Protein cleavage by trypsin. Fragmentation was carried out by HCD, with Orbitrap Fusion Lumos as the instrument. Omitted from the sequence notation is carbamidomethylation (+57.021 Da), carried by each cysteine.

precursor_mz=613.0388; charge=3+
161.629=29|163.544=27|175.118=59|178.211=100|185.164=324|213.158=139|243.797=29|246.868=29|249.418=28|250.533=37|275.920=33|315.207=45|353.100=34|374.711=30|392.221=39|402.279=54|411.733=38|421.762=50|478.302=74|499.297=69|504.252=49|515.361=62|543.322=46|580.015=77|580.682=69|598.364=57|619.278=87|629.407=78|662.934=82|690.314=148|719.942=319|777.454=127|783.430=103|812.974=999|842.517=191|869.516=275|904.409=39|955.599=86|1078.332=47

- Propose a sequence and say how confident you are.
  VLADDRLVIGGVNLVKR
Probability: 99%

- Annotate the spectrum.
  {"y1": 175.118, "a2": 185.164, "b2": 213.158, "y5(2+)": 315.207, "b7(2+)": 392.221, "y3": 402.279, "y8(2+)": 421.762, "y9(2+)": 478.302, "y4": 515.361, "y16(3+)": 580.015, "y5": 629.407, "y13(2+)": 719.942, "y14(2+)": 777.454, "b7": 783.430, "y15(2+)": 812.974, "y8": 842.517, "y16(2+)": 869.516, "y9": 955.599}
Looks chimeric with: MIQTQSMLDVADNSGAR [z=3] - y5 504.252, y6 619.278, y7 690.314, y9 904.409